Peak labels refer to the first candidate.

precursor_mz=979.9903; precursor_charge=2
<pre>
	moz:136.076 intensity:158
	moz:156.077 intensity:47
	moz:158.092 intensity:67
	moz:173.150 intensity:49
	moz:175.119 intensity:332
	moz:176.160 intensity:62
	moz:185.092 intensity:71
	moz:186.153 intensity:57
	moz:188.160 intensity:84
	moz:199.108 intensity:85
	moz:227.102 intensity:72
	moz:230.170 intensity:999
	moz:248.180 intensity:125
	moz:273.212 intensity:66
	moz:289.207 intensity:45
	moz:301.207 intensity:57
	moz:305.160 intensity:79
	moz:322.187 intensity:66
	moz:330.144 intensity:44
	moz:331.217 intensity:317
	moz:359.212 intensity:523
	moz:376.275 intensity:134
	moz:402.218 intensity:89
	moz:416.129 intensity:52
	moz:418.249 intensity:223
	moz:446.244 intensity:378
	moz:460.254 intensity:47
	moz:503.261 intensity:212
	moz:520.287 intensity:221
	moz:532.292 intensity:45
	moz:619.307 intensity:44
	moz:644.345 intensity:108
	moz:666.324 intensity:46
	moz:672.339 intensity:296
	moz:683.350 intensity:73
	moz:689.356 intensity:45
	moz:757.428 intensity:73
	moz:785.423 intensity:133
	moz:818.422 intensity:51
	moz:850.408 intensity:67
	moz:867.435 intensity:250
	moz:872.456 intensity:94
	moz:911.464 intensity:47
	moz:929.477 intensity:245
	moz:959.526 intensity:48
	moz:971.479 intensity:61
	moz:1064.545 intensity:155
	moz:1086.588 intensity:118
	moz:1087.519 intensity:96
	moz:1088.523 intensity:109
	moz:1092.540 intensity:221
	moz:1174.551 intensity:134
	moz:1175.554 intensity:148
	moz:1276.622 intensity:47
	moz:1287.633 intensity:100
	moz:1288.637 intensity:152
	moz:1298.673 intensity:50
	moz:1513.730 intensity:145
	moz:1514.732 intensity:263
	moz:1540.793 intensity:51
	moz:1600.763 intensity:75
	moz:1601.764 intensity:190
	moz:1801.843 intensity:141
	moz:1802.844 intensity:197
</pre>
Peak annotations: 175.119 (y1), 322.187 (y2), 520.287 (y4), 683.350 (y5), 867.435 (y7), 1087.519 (y9), 1174.551 (y10), 1287.633 (y11), 1513.730 (y13), 1600.763 (y14), 359.212 (b1), 446.244 (b2), 672.339 (b4), 785.423 (b5), 872.456 (b6), 929.477 (b7), 1092.540 (b8), 1276.622 (b10), 158.092 (y1-NH3), 305.160 (y2-NH3), 503.261 (y4-NH3), 666.324 (y5-NH3), 850.408 (y7-NH3), 911.464 (b7-H2O), 331.217 (a1), 418.249 (a2), 644.345 (a4), 757.428 (a5), 1064.545 (a8), 971.479 (p-NH3²⁺), 185.092 (internal-SP), 199.108 (internal-PT), 227.102 (internal-PE), 136.076 (Imm-Y), 230.170 (whole tag), 1088.523 (y9 13C), 1175.554 (y10 13C), 1288.637 (y11 13C), 1514.732 (y13 13C)
Candidate peptides: {"[TMT6plex]-ESPELSGYPSYPTFR": "99%"}
Mods: a TMT 6/10/11-plex tag on the N-terminus | Theoretical neutral mass: 1957.9624 Da | Error: +1.8 ppm | Share of listed intensity explained: 78% | Backbone bonds with an ion: 11 of 14 | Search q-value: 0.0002 | Order not fixed by the main ion series: P3-E4, P9-S10, P12-T13

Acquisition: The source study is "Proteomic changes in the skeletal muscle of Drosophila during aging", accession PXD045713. The sample is from Drosophila melanogaster. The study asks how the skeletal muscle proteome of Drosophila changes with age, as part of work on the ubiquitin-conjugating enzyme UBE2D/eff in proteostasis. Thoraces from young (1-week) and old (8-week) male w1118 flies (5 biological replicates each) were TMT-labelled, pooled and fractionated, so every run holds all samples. The sample: run type: fraction series; strain: w1118; material: thorax (skeletal muscle), male; mixed conditions: age 1 week and 8 weeks; fraction: 11. The sample was digested using trypsin. Acquisition details: instrument Orbitrap Fusion, fragmentation HCD.